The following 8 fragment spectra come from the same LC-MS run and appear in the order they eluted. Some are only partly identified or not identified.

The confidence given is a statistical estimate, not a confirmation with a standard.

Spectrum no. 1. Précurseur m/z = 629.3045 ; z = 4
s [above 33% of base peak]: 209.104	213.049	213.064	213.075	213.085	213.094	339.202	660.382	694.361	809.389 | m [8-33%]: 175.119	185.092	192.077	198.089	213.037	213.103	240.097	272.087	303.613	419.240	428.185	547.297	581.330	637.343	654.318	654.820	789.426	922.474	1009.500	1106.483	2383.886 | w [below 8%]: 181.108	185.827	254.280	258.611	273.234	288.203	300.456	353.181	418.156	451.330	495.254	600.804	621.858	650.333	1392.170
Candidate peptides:
  AHPLQLEQSSDPSNSIDGPDHLR via the M+1 peak (85%)
Calculated mass: 2512.1942 Da | Intensity explained: 41%
Identified fragments: 175.119 = y1, 288.203 = y2, 637.343 = y5, 694.361 = y6, 809.389 = y7, 922.474 = y8, 1009.500 = y9, 654.318 = y12^2, 209.104 = b2, 419.240 = b4, 547.297 = b5, 660.382 = b6, 789.426 = b7, 181.108 = a2, 339.202 = internal PLQ, 418.156 = internal QSSD, 581.330 = internal PLQLE, 654.820 = y12^2 iso1

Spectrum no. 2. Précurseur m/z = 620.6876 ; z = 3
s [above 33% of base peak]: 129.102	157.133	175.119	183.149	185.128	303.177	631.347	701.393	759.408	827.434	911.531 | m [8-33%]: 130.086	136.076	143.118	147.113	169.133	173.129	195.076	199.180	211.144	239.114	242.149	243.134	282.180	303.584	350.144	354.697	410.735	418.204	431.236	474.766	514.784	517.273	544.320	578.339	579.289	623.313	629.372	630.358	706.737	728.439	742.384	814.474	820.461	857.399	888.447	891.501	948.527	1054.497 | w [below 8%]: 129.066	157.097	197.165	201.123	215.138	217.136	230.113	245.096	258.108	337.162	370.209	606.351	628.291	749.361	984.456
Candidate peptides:
  KLAAGHELQPLAIVDQR via the M+1 peak (90%)
Calculated mass: 1858.0425 Da | Intensity explained: 37%
Identified fragments: 175.119 = y1, 303.177 = y2, 418.204 = y3, 517.273 = y4, 630.358 = y5, 701.393 = y6, 814.474 = y7, 911.531 = y8, 578.339 = b6, 820.461 = b8, 410.735 = b8^2, 948.527 = b9, 474.766 = b9^2, 514.784 = b10-NH3^2, 606.351 = b12-H2O^2, 282.180 = internal PLA, 337.162 = internal AAGH

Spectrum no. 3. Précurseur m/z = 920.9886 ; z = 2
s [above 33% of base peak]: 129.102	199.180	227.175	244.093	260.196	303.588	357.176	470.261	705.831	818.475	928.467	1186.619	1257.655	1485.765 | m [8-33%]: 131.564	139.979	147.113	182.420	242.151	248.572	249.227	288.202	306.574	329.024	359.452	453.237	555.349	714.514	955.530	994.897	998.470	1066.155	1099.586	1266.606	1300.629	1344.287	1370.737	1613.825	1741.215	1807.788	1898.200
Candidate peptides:
  ILQDIASGSHPFSQVLK via the M+1 peak (90%)
Calculated mass: 1838.9890 Da | Intensity explained: 67%
Identified fragments: 147.113 = y1, 260.196 = y2, 818.475 = y7, 955.530 = y8, 1099.586 = y10, 1186.619 = y11, 1257.655 = y12, 1370.737 = y13, 1485.765 = y14, 1613.825 = y15, 227.175 = b2, 470.261 = b4, 129.102 = y1-H2O, 453.237 = b4-NH3, 199.180 = a2, 242.151 = internal LQ, 244.093 = internal QD, 357.176 = internal LQD

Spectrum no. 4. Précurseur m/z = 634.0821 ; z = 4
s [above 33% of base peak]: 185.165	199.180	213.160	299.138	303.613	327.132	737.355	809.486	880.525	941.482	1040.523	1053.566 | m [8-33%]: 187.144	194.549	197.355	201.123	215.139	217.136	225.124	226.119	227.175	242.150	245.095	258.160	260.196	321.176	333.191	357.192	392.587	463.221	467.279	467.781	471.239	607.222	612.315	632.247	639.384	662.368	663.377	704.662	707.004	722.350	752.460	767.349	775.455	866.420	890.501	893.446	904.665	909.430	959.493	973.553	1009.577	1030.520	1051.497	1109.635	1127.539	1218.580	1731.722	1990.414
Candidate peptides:
  LQGEMAHIQVGQMTQAGLLEHLK via the M+1 peak (90%)
Calculated mass: 2531.2988 Da | Intensity explained: 16%
Identified fragments: 260.196 = y2, 639.384 = y5, 752.460 = y6, 809.486 = y7, 880.525 = y8, 1109.635 = y10, 242.150 = b2, 767.349 = b7, 225.124 = b2-NH3

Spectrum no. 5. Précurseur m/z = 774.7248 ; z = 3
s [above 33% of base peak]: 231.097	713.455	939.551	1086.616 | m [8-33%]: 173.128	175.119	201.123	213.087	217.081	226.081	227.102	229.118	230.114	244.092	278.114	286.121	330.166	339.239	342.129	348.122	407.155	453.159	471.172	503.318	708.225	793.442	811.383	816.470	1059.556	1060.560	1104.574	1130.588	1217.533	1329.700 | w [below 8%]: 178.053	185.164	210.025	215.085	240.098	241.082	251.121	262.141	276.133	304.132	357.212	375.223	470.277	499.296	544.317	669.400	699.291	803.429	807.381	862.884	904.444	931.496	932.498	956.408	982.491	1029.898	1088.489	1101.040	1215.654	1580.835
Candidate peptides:
  QETEVELYNEFPEPIKLDK via the M+1 peak (90%)
Calculated mass: 2320.1475 Da | Intensity explained: 42%
Identified fragments: 262.141 = y2, 375.223 = y3, 503.318 = y4, 713.455 = y6, 939.551 = y8, 470.277 = y8^2, 1086.616 = y9, 1215.654 = y10, 1329.700 = y11, 803.429 = y13^2, 357.212 = y3-H2O, 240.098 = b2-H2O, 241.082 = b2-NH3, 342.129 = b3-NH3, 471.172 = b4-NH3, 811.383 = b7-H2O, 1088.489 = b9-H2O, 1217.533 = b10-H2O, 230.114 = a2, 330.166 = internal TEV, 339.239 = internal PIK, 407.155 = internal YNE

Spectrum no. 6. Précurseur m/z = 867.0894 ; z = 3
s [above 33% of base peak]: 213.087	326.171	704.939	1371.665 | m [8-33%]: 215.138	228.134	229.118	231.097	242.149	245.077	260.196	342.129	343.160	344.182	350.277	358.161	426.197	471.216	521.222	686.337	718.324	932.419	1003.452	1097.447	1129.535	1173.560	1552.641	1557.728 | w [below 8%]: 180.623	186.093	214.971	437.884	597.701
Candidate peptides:
  ETLVQDNIQWPTGLAVDYHNER via the M+1 peak (75%)
  ETLVQ[Deamidated]DNIQWPTGLAVDYHNER (10%)
Identified fragments, taking the likeliest candidate: 718.324 = y5, 932.419 = y7, 1003.452 = y8, 1173.560 = y10, 1371.665 = y12, 1557.728 = y13, 231.097 = b2, 344.182 = b3, 686.337 = b6, 213.087 = b2-H2O, 326.171 = b3-H2O, 215.138 = internal TL, 228.134 = internal VQ, 242.149 = internal IQ, 343.160 = internal VQD, 471.216 = internal QDNI

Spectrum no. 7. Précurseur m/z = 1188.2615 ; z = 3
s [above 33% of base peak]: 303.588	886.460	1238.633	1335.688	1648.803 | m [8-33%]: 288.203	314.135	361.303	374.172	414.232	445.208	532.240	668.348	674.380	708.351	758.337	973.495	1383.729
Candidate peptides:
  QVVSVVQDEEVGLPFEASPESPPPASPDGVTEIR via the M+1 peak (60%)
Identified fragments: 288.203 = y2, 674.380 = y6, 886.460 = y8, 973.495 = y9, 1238.633 = y12, 1335.688 = y13, 668.348 = y13^2, 1648.803 = y16, 414.232 = b4, 314.135 = internal SPE, 374.172 = internal PFE, 445.208 = internal PFEA, 532.240 = internal PFEAS

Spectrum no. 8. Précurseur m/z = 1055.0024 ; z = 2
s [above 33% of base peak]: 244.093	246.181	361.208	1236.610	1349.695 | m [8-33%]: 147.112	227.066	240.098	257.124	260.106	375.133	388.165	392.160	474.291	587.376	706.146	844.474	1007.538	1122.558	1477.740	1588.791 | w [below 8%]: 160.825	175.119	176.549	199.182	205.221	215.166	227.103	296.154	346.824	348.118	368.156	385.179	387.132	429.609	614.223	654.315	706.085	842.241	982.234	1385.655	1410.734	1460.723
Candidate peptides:
  DQMQQQLNDYEQLLDVK via the M+1 peak (90%)
Calculated mass: 2106.9892 Da | Intensity explained: 78%
Identified fragments: 147.112 = y1, 246.181 = y2, 361.208 = y3, 474.291 = y4, 587.376 = y5, 844.474 = y7, 1007.538 = y8, 1122.558 = y9, 1236.610 = y10, 1349.695 = y11, 1477.740 = y12, 244.093 = b2, 375.133 = b3, 1460.723 = y12-NH3, 1588.791 = y13-NH3, 227.066 = b2-NH3, 614.223 = b5-NH3, 257.124 = internal QQ, 260.106 = internal QM, 388.165 = internal QMQ

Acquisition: The biological source of the sample is Homo sapiens. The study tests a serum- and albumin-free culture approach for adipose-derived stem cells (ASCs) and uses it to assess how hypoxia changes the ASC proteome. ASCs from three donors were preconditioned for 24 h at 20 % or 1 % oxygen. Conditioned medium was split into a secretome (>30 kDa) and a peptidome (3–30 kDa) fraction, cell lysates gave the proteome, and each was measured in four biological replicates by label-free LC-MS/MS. Experimental condition: strain: primary adipose-derived stem cells; medium: StemPro E8 serum- and albumin-free medium; time: 24 h preconditioning; method: nanoUPLC C18 reversed phase, Q Exactive Plus, positive mode, label-free. The proteins were cleaved with trypsin. How were the ions fragmented? By HCD.